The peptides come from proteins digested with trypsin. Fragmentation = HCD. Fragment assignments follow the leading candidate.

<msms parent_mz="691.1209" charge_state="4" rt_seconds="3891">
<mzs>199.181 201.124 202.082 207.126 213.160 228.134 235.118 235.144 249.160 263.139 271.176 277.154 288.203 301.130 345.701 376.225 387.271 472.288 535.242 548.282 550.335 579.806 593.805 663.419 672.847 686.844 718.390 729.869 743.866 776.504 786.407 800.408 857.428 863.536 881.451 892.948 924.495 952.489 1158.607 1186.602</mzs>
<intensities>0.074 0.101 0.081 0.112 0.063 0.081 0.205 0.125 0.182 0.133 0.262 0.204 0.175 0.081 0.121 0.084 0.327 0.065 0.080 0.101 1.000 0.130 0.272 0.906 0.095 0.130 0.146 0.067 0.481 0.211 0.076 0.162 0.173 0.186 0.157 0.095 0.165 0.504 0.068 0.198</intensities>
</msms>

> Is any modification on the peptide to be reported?
Yes. Modification(s): deamidation on N4.

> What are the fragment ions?
| m/z | ion |
|---|---|
| 288.203 | y2 |
| 387.271 | y3 |
| 550.335 | y4 |
| 663.419 | y5 |
| 776.504 | y6 |
| 863.536 | y7 |
| 277.154 | b2 |
| 548.282 | b4 |
| 718.390 | b6 |
| 881.451 | b7 |
| 952.489 | b8 |
| 1186.602 | b10 |
| 593.805 | b10²⁺ |
| 686.844 | b11²⁺ |
| 743.866 | b12²⁺ |
| 800.408 | b13²⁺ |
| 857.428 | b14²⁺ |
| 892.948 | b15²⁺ |
| 271.176 | y2-NH3 |
| 249.160 | a2 |
| 924.495 | a8 |
| 1158.607 | a10 |
| 201.124 | SL internal |
| 202.082 | NS internal |
| 207.126 | PH-CO internal |
| 213.160 | VI internal |
| 228.134 | NI internal |
| 235.118 | PH internal |
| 235.144 | YV-CO internal |
| 263.139 | YV internal |
| 301.130 | WN internal |
| 376.225 | LYV internal |
| 535.242 | PHWN internal |

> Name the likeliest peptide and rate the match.
LYRN[+0.9840]GIYAPHWNINANSLLYVIR - 98%

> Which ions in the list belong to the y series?
y2, y3, y4, y5, y6 and y7.

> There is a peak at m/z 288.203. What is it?
m/z 288.203 represents y2, namely the last 2 residues (IR), charge 1+.

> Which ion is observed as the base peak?
What appears at m/z 550.335 is y4, namely the last 4 residues (YVIR), charge 1+.